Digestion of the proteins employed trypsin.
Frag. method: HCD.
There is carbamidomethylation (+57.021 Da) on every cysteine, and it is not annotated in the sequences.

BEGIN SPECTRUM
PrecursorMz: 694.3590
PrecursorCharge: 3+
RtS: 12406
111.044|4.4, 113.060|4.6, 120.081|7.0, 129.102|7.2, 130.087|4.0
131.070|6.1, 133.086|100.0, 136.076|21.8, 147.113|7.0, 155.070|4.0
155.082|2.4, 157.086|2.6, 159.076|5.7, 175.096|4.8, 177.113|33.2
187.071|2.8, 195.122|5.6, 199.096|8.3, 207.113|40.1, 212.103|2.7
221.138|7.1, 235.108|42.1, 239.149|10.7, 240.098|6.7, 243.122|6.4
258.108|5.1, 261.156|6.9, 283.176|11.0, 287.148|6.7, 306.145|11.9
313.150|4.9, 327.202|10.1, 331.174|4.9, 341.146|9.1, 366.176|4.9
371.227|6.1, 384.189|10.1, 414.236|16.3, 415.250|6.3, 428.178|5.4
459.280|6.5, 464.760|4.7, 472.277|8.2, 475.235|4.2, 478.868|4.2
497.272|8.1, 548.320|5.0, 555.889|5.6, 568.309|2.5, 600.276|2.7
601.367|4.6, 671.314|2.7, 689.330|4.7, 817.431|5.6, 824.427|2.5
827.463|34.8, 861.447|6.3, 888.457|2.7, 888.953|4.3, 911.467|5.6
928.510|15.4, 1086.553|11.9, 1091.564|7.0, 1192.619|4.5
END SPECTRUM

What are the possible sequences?
SFAPGSAALSTYTPENLLNK
How sure: 99%
Alternatives: -

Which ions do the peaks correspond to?
120.081: F immonium
129.102: y1-H2O
130.087: y1-NH3
136.076: Y immonium
147.113: y1
207.113: a2
235.108: b2
261.156: y2
306.145: b3
313.150: internal APGS
341.146: internal PEN
384.189: internal PGSAA
414.236: y7²⁺
464.760: y8²⁺
497.272: internal PGSAAL
600.276: b7-H2O
601.367: y5
671.314: b8-H2O
689.330: b8
827.463: y7
888.457: y17²⁺
888.953: y17²⁺ M+1
928.510: y8
1091.564: y9
1192.619: y10

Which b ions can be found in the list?
b2, b3 and b8.

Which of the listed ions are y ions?
y1, y2, y5, y7, y8, y9, y10 and y17.

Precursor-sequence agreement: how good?
The m/z should be 694.3565 in theory, so the error is +3.6 ppm.

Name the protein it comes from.
Protein LRATD2 (LRATD2, Q96KN1), residues 96 to 115.